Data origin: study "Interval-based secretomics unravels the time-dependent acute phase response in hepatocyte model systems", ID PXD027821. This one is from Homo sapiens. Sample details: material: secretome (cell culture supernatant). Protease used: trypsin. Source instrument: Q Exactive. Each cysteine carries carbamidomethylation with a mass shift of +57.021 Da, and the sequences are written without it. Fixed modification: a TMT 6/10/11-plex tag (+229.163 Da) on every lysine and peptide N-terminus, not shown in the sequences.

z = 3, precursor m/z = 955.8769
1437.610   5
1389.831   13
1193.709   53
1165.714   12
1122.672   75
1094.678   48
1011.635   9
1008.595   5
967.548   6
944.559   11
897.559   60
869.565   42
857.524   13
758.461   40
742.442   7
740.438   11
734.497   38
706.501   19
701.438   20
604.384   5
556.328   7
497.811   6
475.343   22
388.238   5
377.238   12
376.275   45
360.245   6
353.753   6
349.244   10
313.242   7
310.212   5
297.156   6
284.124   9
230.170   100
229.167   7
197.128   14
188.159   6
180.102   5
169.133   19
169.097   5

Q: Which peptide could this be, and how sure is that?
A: FKYPQAPVIM[+15.9949]GNTSVGPEVK, probability 99%

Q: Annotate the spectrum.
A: internal AP = 169.10, internal PV-CO = 169.13, internal PV = 197.13, intact tag = 230.17, internal GPE = 284.12, internal PQA = 297.16, internal PVI = 310.21, a1 = 349.24, y1 = 376.28, b1 = 377.24, y2 = 475.34, b4²⁺ = 497.81, y3 = 604.38, y4 = 701.44, a2 = 706.50, b2 = 734.50, y5 = 758.46, y6 = 857.52, a3 = 869.57, b3 = 897.56, y7 = 944.56, a5 = 1094.68, b5 = 1122.67, a6 = 1165.71, b6 = 1193.71, b8 = 1389.83